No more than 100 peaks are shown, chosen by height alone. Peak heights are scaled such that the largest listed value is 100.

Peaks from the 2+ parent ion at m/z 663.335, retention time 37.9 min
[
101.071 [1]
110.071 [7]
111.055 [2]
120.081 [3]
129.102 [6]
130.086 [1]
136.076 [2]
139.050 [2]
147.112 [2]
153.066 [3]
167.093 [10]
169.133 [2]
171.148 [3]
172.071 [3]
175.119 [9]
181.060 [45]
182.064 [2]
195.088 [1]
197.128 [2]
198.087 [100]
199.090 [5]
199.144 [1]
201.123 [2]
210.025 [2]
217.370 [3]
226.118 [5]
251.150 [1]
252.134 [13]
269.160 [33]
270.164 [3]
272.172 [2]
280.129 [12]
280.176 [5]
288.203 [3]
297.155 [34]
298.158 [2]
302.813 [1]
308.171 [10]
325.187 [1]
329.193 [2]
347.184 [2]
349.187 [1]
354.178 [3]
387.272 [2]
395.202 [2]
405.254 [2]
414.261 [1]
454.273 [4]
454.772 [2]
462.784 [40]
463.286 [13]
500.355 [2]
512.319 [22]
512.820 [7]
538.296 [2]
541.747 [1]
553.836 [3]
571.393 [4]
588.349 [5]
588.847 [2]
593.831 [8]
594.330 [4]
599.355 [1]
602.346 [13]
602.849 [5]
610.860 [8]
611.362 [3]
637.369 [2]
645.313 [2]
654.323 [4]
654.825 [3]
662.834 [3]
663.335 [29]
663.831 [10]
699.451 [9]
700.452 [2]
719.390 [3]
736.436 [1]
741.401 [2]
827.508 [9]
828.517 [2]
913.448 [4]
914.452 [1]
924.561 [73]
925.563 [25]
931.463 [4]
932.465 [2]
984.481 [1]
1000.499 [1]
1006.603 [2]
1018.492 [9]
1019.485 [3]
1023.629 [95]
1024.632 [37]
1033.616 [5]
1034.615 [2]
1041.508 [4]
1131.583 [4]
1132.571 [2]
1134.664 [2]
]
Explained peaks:
  101.07 immonium Q
  110.07 immonium H
  136.08 immonium Y
  167.09 a1
  175.12 y1
  272.17 y2
  280.18 a2
  308.17 b2
  395.20 b3
  654.32 precursor-H2O 2+
  654.83 precursor-H2O 2+ 13C
  663.34 precursor 2+
  663.83 precursor 2+ 13C
  719.39 y6
  913.45 y8-H2O
  914.45 y8-H2O 13C
  931.46 y8
  932.47 y8 13C
  1000.50 y9-H2O
  1018.49 y9
  1131.58 y10
First choice: H(cam)LSPDGQYVPR
Conf.: very weak, 20%
Lower-ranked matches: (cam)-HLSPDGQYVPR (very weak, 10%)
The site of the modification is ambiguous.
Neutral mass: 1324.655 Da

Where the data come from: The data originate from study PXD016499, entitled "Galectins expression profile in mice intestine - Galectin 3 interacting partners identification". Material from Mus musculus was analysed. Conditions of this sample: strain: C57BL/6; material: jejunum enterocytes. The protease here was trypsin. Fragmentation | HCD.